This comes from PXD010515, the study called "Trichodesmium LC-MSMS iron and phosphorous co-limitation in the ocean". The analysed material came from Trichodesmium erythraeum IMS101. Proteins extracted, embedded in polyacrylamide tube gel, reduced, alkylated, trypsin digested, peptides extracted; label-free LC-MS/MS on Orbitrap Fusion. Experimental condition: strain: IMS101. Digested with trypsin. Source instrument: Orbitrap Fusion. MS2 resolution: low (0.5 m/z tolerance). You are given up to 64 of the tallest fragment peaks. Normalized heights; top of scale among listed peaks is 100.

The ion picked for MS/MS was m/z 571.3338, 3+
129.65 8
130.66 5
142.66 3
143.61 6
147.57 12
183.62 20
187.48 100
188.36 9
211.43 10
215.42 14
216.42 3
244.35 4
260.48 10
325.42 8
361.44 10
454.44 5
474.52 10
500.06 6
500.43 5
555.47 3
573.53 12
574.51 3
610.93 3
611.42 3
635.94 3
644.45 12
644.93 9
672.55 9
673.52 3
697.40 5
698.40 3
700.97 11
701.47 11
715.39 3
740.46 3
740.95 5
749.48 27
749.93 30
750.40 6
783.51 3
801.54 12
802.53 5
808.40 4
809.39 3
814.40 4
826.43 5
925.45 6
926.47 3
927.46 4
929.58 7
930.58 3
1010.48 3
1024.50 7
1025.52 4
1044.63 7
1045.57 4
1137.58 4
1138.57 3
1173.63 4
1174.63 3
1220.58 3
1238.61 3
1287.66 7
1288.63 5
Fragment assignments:
260.48: y2 +IK
361.44: y3 +T
474.52: y4 +L
573.53: y5 +V
672.55: y6 +V
801.54: y7 +E
1044.63: y9 +DK
644.45: y11^2+ +NE
700.97: y12^2+ +L
749.93: y13^2+ +P
215.42: b2 +TL
555.47: y5-H2O
187.48: a2
574.51: y5 isotope
673.52: y6 isotope
802.53: y7 isotope
1045.57: y9 isotope
Match: TLPLNEDKEVVLTIK, secure
Matched intensity: 49% | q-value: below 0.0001 | Precursor neutral mass: 1710.980 Da | Order taken from the database: T1-L2, N5-E6, D7-K8, I14-K15